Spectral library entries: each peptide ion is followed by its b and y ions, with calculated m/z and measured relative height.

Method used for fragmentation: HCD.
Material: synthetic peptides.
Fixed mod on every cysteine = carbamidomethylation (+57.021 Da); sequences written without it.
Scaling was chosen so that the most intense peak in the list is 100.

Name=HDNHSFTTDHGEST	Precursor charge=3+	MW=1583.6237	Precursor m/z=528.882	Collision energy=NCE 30
| MZ | abundance | assignment |
| ----- | ----- | ----- |
| 120.066 | 32 | y1 |
| 207.098 | 26 | y2 |
| 252.601 | 74 | b4(2+) |
| 253.093 | 31 | b2 |
| 296.117 | 100 | b5(2+) |
| 336.140 | 2 | y3 |
| 367.136 | 17 | b3 |
| 369.651 | 22 | b6(2+) |
| 393.162 | 3 | y4 |
| 420.175 | 10 | b7(2+) |
| 424.175 | 2 | y8(2+) |
| 470.699 | 2 | b8(2+) |
| 497.709 | 2 | y9(2+) |
| 504.195 | 35 | b4 |
| 528.213 | 25 | b9(2+) |
| 530.221 | 12 | y5 |
| 541.225 | 3 | y10(2+) |
| 591.227 | 12 | b5 |
| 596.742 | 15 | b10(2+) |
| 609.755 | 2 | y11(2+) |
| 625.253 | 19 | b11(2+) |
| 645.247 | 6 | y6 |
| 666.776 | 5 | y12(2+) |
| 689.774 | 30 | b12(2+) |
| 724.290 | 18 | y13(2+) |
| 733.290 | 14 | b13(2+) |
| 738.295 | 2 | b6 |
| 746.295 | 15 | y7 |
| 839.343 | 1 | b7 |
| 847.343 | 31 | y8 |
| 940.391 | 1 | b8 |
| 994.411 | 17 | y9 |
| 1055.418 | 10 | b9 |
| 1081.443 | 8 | y10 |
//

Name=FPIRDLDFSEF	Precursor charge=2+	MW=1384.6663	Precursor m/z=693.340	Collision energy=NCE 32
| MZ | abundance | assignment |
| ----- | ----- | ----- |
| 166.086 | 51 | y1 |
| 245.128 | 5 | b2 |
| 295.129 | 4 | y2 |
| 358.213 | 1 | b3 |
| 382.161 | 3 | y3 |
| 429.229 | 17 | b7(2+) |
| 502.764 | 3 | b8(2+) |
| 514.314 | 3 | b4 |
| 546.280 | 5 | b9(2+) |
| 610.801 | 3 | b10(2+) |
| 619.806 | 1 | y10(2+) |
| 629.341 | 8 | b5 |
| 742.425 | 8 | b6 |
| 857.452 | 100 | b7 |
| 1004.520 | 30 | b8 |
| 1028.468 | 4 | y8 |
| 1091.552 | 27 | b9 |
| 1141.552 | 4 | y9 |
| 1220.595 | 21 | b10 |
| 1238.605 | 5 | y10 |
//

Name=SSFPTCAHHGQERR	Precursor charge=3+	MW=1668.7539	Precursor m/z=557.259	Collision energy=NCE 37
| MZ | abundance | assignment |
| ----- | ----- | ----- |
| 166.114 | 2 | y2(2+) |
| 175.071 | 7 | b2 |
| 175.119 | 13 | y1 |
| 331.220 | 5 | y2 |
| 391.704 | 3 | y6(2+) |
| 460.234 | 5 | y7(2+) |
| 495.752 | 6 | y8(2+) |
| 575.768 | 20 | y9(2+) |
| 626.292 | 40 | y10(2+) |
| 674.818 | 100 | y11(2+) |
| 748.352 | 13 | y12(2+) |
| 782.402 | 2 | y6 |
| 791.868 | 2 | y13(2+) |
//

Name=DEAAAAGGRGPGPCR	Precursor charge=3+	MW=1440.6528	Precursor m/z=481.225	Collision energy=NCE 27
| MZ | abundance | assignment |
| ----- | ----- | ----- |
| 245.077 | 36 | b2 |
| 316.114 | 21 | b3 |
| 387.151 | 8 | b4 |
| 428.714 | 2 | y8(2+) |
| 457.225 | 23 | y9(2+) |
| 458.188 | 2 | b5 |
| 492.743 | 41 | y10(2+) |
| 528.262 | 71 | y11(2+) |
| 563.780 | 67 | y12(2+) |
| 599.299 | 100 | y13(2+) |
| 643.298 | 2 | y6 |
//